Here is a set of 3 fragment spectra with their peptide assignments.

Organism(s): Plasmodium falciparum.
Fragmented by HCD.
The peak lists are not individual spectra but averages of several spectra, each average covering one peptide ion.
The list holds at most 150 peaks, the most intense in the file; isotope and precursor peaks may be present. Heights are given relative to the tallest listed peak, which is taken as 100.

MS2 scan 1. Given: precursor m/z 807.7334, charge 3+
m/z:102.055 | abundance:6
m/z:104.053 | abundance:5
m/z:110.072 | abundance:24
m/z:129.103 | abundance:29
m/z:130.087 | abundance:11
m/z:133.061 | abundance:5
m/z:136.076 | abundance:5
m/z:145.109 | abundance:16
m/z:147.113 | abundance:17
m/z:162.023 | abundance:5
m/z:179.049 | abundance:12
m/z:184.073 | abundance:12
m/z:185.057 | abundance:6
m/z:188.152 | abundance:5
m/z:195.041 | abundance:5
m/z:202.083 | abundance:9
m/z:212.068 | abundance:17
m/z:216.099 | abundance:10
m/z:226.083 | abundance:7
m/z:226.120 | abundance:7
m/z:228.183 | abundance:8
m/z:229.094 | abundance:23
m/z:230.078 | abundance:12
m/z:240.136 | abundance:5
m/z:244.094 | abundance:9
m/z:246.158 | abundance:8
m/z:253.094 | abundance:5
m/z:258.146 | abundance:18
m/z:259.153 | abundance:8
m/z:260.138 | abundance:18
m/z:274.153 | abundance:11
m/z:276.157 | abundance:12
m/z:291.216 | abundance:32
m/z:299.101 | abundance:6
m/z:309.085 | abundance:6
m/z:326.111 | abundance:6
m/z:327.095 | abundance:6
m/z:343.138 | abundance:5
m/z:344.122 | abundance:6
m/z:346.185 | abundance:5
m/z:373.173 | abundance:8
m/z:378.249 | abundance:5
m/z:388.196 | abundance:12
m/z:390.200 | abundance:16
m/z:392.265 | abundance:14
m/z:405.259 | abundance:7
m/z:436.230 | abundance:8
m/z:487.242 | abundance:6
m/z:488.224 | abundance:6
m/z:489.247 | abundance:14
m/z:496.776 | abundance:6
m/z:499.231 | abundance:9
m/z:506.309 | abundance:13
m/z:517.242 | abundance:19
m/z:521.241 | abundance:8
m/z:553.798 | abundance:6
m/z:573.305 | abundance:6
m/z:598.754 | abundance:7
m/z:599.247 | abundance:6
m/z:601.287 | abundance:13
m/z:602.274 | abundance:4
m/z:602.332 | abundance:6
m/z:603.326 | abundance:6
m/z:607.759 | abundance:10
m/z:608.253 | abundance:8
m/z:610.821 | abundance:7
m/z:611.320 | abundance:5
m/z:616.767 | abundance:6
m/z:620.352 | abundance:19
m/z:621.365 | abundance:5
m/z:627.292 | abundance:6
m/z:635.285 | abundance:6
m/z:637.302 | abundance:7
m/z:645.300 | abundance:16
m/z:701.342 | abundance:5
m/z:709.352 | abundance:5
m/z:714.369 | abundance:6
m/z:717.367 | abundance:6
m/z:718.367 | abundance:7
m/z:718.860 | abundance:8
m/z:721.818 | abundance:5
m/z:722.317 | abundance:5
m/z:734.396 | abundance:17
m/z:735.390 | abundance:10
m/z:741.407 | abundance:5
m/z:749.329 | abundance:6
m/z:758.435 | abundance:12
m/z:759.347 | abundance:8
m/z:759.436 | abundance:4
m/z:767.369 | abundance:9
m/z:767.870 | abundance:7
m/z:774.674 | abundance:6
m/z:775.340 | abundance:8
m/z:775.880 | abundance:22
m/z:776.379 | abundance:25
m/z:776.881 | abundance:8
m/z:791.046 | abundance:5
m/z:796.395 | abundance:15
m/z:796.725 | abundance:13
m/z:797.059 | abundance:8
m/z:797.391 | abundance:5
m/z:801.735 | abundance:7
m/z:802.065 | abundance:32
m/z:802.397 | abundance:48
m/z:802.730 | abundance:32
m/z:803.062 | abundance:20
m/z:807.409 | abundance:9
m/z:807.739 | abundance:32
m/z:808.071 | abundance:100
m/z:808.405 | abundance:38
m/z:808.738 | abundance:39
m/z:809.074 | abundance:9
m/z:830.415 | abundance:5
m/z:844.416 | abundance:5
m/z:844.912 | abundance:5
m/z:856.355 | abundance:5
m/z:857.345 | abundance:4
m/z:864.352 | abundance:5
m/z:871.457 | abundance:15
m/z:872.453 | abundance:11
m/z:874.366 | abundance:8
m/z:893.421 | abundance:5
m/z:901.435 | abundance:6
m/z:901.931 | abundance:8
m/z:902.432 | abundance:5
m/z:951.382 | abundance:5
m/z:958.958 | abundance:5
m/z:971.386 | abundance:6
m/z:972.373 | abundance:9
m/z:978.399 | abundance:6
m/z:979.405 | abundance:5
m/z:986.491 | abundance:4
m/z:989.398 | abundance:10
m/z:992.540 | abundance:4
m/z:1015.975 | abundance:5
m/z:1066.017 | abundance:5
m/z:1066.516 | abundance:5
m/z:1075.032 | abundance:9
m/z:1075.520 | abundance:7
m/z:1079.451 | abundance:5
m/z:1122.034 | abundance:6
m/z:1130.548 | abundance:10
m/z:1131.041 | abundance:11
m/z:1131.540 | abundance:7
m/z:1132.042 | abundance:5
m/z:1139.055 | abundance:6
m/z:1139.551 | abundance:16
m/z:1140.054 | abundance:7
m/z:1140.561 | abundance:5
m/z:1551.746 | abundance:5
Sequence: [+144.1021]-ETNIRPHNNTNDHNNNTK[+144.1021]
Confidence in the match: 99%
Chemical formula: C92[13C]6H157N35[15N]2O35
Bonds covered: 14 of 17
Marked peaks: 802.40 = p-NH3 3+ iso1 | 802.07 = p-NH3 3+ | 291.22 = y(1) | 802.73 = p-NH3 3+ iso2 | 807.74 = p 3+ | 776.38 = b(12) 2+ iso1 | 110.07 = immonium H | 775.88 = b(12) 2+ | 803.06 = p-NH3 3+ iso3 | 620.35 = y(4) | 734.40 = y(5) | 145.11 = intact tag | 871.46 = y(6) | 392.27 = y(2) | 489.25 = b(3) | 601.29 = y(9) 2+ | 506.31 = y(3) | 758.44 = b(5) | 872.45 = y(6) iso1 | 274.15 = b(1) | 735.39 = y(5) iso1 | 767.37 = b(12)-NH3 2+ | 776.88 = b(12) 2+ iso2 | 718.86 = b(11) 2+ iso1 | 901.93 = y(14)-NH3 2+ | 246.16 = a(1) | 436.23 = y(6) 2+ | 610.82 = b(9) 2+ | 801.74 = p-H2O 3+ | 718.37 = b(11) 2+ | 767.87 = b(12)-NH3 2+ iso1 | 717.37 = y(5)-NH3 | 553.80 = b(8) 2+ | 496.78 = b(7) 2+ | 901.44 = b(14) 2+ | 603.33 = y(4)-NH3 | 602.33 = b(4) | 102.06 = immonium E | 611.32 = b(9) 2+ iso1 | 902.43 = y(14)-NH3 2+ iso1 | 741.41 = b(5)-NH3 | 844.91 = b(13) 2+ iso1 | 844.42 = b(13) 2+ | 621.37 = y(4) iso1 | 343.14 = int. NNN | 992.54 = b(7) | 986.49 = y(7) | 759.44 = b(5) iso1

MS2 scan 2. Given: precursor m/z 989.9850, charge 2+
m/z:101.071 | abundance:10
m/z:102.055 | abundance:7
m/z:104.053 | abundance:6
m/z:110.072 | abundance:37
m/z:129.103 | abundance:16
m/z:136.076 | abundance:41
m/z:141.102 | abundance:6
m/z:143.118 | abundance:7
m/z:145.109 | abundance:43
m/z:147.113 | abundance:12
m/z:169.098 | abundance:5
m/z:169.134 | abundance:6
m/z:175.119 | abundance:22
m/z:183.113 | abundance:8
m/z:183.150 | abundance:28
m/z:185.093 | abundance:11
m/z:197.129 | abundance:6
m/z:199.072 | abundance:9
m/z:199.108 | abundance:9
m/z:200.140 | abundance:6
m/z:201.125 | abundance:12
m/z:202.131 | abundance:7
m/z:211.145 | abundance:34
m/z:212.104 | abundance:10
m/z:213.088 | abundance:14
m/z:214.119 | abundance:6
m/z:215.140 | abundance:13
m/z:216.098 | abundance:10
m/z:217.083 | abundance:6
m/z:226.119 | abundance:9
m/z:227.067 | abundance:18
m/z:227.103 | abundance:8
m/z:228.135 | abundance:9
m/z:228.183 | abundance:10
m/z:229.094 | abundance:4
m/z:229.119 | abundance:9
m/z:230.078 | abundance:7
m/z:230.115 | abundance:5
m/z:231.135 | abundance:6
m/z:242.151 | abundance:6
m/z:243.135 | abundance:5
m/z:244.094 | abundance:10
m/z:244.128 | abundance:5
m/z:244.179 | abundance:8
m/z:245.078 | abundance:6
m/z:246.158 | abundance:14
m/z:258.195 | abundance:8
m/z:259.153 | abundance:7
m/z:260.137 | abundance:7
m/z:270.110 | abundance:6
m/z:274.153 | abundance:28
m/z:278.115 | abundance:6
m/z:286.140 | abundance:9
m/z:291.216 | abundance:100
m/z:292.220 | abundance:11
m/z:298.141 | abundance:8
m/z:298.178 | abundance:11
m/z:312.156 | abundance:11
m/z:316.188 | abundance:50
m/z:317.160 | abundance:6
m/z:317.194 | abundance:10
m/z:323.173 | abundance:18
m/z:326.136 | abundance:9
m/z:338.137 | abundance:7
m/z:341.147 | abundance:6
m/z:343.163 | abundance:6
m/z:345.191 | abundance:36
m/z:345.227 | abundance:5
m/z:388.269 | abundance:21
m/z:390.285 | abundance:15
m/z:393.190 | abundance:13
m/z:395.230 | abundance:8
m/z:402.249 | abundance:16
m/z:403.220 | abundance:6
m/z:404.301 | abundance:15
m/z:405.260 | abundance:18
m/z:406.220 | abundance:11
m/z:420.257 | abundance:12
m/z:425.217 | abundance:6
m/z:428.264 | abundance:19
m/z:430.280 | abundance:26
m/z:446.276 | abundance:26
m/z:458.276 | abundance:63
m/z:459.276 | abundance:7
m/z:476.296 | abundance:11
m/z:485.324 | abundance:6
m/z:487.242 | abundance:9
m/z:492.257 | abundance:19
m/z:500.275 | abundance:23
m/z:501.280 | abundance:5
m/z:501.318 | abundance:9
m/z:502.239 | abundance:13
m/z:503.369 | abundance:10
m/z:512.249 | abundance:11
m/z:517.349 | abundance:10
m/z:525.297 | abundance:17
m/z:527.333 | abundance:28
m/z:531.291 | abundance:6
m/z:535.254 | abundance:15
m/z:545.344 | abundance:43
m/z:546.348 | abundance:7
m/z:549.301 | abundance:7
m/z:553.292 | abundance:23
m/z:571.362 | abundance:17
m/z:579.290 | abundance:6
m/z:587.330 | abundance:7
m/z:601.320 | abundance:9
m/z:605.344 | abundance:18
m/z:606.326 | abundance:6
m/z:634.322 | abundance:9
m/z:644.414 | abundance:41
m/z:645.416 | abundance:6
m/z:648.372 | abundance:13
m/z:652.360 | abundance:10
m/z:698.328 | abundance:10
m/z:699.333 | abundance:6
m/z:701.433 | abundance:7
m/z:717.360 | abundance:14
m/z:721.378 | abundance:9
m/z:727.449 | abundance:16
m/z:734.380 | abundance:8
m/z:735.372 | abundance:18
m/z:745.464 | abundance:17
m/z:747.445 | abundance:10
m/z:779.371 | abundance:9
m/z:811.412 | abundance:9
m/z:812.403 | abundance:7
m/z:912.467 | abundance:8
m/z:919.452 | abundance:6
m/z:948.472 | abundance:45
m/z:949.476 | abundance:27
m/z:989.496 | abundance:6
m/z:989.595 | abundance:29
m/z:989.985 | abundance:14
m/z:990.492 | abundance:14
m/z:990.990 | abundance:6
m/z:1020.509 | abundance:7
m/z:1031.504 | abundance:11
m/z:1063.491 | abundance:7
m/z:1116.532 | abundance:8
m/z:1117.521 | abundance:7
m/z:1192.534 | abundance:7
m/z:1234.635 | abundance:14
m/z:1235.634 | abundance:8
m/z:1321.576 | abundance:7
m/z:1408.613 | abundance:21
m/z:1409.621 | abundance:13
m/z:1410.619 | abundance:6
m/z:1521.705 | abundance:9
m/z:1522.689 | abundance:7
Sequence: [+144.1021]-EALLSEEDHLWSSYR
Confidence in the match: 99%
Chemical formula: C85[13C]3H131N22[15N]O29
Bonds covered: 13 of 14
Marked peaks: 458.28 = b(3) | 948.47 = y(7) | 145.11 = intact tag | 136.08 = immonium Y | 110.07 = immonium H | 345.19 = b(2) | 274.15 = b(1) | 949.48 = y(7) iso1 | 430.28 = a(3) | 175.12 = y(1) | 1408.61 = y(11) | 571.36 = b(4) | 989.99 = p 2+ | 246.16 = a(1) | 990.49 = p 2+ iso1 | 1409.62 = y(11) iso1 | 1031.50 = b(8) | 512.25 = y(4) | 698.33 = y(5) | 1521.71 = y(12) | 811.41 = y(6) | 1321.58 = y(10) | 459.28 = b(3) iso1 | 1522.69 = y(12) iso1 | 338.14 = int. SSY | 812.40 = b(13)-H2O 2+ | 1063.49 = y(8) | 1192.53 = y(9) | 102.06 = immonium E | 990.99 = p 2+ iso2 | 699.33 = y(5) iso1 | 1410.62 = y(11) iso2 | 425.22 = y(3)

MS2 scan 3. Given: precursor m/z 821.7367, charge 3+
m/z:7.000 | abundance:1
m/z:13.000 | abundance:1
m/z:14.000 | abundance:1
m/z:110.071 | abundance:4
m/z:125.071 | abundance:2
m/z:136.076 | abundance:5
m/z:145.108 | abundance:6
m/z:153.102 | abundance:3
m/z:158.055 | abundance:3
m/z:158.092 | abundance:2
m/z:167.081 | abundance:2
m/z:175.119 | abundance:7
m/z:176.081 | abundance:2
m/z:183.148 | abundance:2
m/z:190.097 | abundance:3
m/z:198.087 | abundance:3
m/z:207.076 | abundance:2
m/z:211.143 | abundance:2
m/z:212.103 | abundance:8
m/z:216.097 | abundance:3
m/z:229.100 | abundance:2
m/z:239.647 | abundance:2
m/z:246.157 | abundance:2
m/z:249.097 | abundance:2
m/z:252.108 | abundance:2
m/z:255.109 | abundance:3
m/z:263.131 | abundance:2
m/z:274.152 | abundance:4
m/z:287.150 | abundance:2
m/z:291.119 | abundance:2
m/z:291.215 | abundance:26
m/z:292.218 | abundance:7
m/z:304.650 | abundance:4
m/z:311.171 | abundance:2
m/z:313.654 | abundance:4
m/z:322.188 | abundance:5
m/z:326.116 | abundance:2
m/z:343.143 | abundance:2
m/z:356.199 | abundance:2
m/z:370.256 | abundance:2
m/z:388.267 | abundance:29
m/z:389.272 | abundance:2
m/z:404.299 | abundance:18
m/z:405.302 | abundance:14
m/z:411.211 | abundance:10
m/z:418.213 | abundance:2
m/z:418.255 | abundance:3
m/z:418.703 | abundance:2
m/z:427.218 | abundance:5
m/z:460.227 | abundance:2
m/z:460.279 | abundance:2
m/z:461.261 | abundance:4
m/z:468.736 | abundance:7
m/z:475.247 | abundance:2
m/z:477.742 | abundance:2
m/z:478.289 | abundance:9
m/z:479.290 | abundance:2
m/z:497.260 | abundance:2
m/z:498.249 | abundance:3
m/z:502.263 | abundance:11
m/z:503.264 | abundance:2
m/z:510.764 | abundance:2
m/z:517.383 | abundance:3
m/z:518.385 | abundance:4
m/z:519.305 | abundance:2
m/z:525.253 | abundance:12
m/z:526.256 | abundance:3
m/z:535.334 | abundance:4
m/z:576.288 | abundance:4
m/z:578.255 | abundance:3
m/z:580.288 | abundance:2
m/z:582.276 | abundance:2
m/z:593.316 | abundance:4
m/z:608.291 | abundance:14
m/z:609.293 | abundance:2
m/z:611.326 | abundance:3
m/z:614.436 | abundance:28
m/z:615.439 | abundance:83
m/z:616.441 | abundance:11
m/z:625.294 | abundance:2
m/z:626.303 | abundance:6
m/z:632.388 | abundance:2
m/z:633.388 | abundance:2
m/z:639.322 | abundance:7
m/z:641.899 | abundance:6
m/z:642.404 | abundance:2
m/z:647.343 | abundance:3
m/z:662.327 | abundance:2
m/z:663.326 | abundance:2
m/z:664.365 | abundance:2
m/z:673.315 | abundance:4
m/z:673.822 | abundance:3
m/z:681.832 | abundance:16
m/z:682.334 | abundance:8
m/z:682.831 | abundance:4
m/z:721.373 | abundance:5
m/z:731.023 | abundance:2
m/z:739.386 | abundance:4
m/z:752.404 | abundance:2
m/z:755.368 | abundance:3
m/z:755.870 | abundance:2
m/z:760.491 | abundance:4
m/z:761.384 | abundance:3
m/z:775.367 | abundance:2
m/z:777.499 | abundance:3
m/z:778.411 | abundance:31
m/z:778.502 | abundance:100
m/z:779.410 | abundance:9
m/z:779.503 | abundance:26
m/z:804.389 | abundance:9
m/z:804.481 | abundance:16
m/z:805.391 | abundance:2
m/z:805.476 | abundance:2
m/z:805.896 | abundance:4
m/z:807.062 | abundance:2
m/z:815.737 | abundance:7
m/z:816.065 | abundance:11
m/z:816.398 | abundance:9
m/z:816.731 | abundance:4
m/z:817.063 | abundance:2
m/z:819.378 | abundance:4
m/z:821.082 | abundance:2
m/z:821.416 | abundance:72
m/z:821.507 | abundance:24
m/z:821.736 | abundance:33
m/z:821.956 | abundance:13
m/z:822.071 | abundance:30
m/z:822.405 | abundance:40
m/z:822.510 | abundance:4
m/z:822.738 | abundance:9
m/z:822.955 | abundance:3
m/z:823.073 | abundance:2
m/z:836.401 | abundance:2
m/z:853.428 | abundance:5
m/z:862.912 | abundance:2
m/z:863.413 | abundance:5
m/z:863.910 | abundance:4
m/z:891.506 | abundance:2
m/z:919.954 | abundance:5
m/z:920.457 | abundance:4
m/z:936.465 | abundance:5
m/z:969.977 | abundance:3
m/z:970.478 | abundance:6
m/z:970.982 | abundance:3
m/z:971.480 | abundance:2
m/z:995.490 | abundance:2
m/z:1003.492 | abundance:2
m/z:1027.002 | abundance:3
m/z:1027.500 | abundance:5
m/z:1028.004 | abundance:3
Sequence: [+144.1021]-EHNTLNTFPNMALNEDFRR
Confidence in the match: 99%
Chemical formula: C103[13C]3H163N32[15N]O33S
Bonds covered: 15 of 18
Marked peaks: 822.41 = p 3+ iso2 | 821.74 = p 3+ | 822.07 = p 3+ iso1 | 681.83 = y(11) 2+ | 608.29 = b(4)-H2O | 525.25 = b(3) | 816.07 = p-H2O 3+ iso1 | 411.21 = b(2) | 822.74 = p 3+ iso3 | 816.40 = p-H2O 3+ iso2 | 478.29 = y(3) | 682.33 = y(11) 2+ iso1 | 815.74 = p-H2O 3+ | 175.12 = y(1) | 468.74 = b(7)-H2O 2+ | 145.11 = intact tag | 626.30 = b(4) | 970.48 = y(16) 2+ iso1 | 936.47 = b(7)-H2O | 853.43 = b(6) | 721.37 = b(5)-H2O | 1027.50 = y(17) 2+ iso1 | 427.22 = b(6) 2+ | 304.65 = b(4)-H2O 2+ | 110.07 = immonium H | 682.83 = y(11) 2+ iso2 | 739.39 = b(5) | 816.73 = p-H2O 3+ iso3 | 673.32 = y(11)-NH3 2+ | 819.38 = y(6)-NH3 | 313.65 = b(4) 2+ | 461.26 = y(3)-NH3 | 805.90 = y(13) 2+ | 593.32 = y(4) | 576.29 = y(9) 2+ | 274.15 = b(1) | 969.98 = y(16) 2+ | 970.98 = y(16) 2+ iso2 | 1028.00 = y(17) 2+ iso2 | 755.37 = y(12) 2+ | 673.82 = y(11)-NH3 2+ iso1 | 1027.00 = y(17) 2+ | 526.26 = b(3) iso1 | 609.29 = b(4)-H2O iso1 | 460.28 = y(3)-H2O | 836.40 = y(6) | 158.09 = y(1)-NH3 | 1003.49 = y(8)-NH3 | 477.74 = b(7) 2+ | 418.21 = b(6)-H2O 2+ | 755.87 = y(12) 2+ iso1 | 479.29 = y(3) iso1 | 246.16 = a(1) | 343.14 = int. PNM | 971.48 = y(16) 2+ iso3 | 497.26 = a(3) | 862.91 = y(14) 2+ | 510.76 = y(8) 2+ | 239.65 = y(3) 2+ | 418.70 = y(6) 2+ | 263.13 = b(3) 2+ | 475.25 = y(7) 2+